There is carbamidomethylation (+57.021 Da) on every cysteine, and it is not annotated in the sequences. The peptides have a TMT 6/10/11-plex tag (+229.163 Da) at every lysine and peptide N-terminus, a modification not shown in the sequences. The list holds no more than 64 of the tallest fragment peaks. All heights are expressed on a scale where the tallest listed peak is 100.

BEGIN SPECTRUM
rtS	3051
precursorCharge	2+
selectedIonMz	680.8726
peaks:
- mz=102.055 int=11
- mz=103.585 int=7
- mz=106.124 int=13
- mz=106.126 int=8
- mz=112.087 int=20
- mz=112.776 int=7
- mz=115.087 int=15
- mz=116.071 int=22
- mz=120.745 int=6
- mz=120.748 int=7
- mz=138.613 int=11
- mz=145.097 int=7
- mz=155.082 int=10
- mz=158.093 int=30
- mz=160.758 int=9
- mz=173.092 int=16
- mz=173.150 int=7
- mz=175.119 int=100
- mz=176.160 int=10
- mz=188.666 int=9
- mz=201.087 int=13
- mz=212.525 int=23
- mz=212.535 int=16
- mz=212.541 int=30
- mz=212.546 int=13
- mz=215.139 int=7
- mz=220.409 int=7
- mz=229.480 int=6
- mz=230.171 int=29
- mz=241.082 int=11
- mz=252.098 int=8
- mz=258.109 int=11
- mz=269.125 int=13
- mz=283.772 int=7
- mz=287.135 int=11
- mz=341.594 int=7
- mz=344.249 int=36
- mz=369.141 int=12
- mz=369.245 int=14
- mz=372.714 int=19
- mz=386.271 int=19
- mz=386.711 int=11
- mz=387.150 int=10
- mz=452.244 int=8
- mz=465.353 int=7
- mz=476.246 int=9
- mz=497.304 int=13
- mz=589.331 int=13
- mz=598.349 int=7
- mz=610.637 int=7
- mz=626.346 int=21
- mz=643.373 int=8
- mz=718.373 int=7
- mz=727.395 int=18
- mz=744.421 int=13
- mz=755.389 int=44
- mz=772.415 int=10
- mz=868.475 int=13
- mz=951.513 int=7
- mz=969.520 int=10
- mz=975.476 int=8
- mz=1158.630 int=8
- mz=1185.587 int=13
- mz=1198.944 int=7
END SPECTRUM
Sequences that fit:
#1 RQEEITAER 0.99
Calculated mass: 1359.7309 Da
Error: -0.2 ppm
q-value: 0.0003
Order not shown by the fragments: Q2-E3, T6-E8
Marked peaks:
  175.119 y1
  755.389 b4-NH3
  158.093 y1-NH3
  230.171 whole tag
  626.346 b3-NH3
  112.087 imm R-NH3
  386.271 b1
  497.304 b2-NH3
  744.421 a4
  589.331 y5
  868.475 b5-NH3
  369.141 int(QEE-H2O)
  386.711 b4++
  287.135 y2-NH3
  102.055 imm E
  387.150 int(QEE)
  772.415 b4
  969.520 b6-NH3
  476.246 y4
  975.476 y8
  643.373 b3
  718.373 y6

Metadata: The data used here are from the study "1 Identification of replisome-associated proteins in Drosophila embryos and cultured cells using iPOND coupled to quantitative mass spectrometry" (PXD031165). The sample under study is from Drosophila melanogaster. Sample details: material: whole embryos; time: 3-5 h after egg laying (post-MZT); extract: iPOND streptavidin pull-down of EdU-labelled nascent chromatin; multiplexed conditions: EdU pulse and thymidine chase replicates. Proteolysis was carried out with trypsin. The spectra were recorded with HCD fragmentation.